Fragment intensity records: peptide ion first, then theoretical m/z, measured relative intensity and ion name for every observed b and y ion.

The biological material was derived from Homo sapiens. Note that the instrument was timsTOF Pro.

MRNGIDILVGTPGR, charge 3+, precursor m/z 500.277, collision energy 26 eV
329.193 | 41 "y3" / 459.213 | 84 "b4" / 487.262 | 100 "y5" / 586.331 | 37 "y6" /
687.324 | 87 "b6" / 699.415 | 7 "y7" / 800.408 | 64 "b7" / 913.492 | 33 "b8"

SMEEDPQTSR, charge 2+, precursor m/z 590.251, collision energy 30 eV
219.080 | 35 "b2" / 262.151 | 40 "y2" / 348.122 | 48 "b3" / 363.199 | 27 "y3" /
477.165 | 21 "b4" / 491.257 | 28 "y4" / 588.310 | 100 "y5" / 592.192 | 29 "b5" /
703.337 | 30 "y6" / 832.380 | 25 "y7" / 961.422 | 21 "y8" / 1092.463 | 7 "y9"

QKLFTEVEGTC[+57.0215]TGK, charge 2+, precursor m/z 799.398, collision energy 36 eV
305.182 | 100 "y3" / 370.245 | 42 "b3" / 465.213 | 47 "y4" / 566.260 | 54 "y5" /
752.324 | 67 "y7" / 980.435 | 12 "y9" / 1081.483 | 45 "y10" / 1341.635 | 66 "y12"

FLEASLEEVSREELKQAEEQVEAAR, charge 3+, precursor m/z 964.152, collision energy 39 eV
261.160 | 79 "b2" / 390.202 | 32 "b3" / 461.239 | 57 "b4" / 545.304 | 46 "y5" /
661.356 | 52 "b6" / 673.363 | 20 "y6" / 790.398 | 21 "b7" / 802.405 | 17 "y7" /
893.458 | 69 "y15^2" / 931.448 | 19 "y8" / 944.986 | 41 "b16^2" / 980.505 | 64 "b17^2" /
986.508 | 100 "y17^2" / 1002.485 | 39 "y9" / 1018.509 | 85 "b9" / 1045.026 | 82 "b18^2" /
1051.030 | 44 "y18^2" / 1130.544 | 36 "y10" / 1172.093 | 27 "y20^2" / 1251.128 | 12 "y22^2" /
1315.649 | 81 "y23^2"

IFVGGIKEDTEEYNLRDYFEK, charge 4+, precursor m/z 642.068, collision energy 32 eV
261.160 | 100 "b2" / 276.155 | 33 "y2" / 358.229 | 49 "b7^2" / 423.224 | 54 "y3" /
586.287 | 54 "y4" / 701.314 | 20 "y5" / 798.383 | 43 "b14^2" / 803.873 | 40 "y12^2" /
857.415 | 48 "y6" / 861.386 | 31 "y13^2" / 925.908 | 46 "y14^2" / 970.499 | 32 "y7" /
989.955 | 56 "y15^2" / 990.489 | 33 "b17^2" / 1084.542 | 30 "y8" / 1103.519 | 41 "y18^2" /
1376.648 | 5 "y10"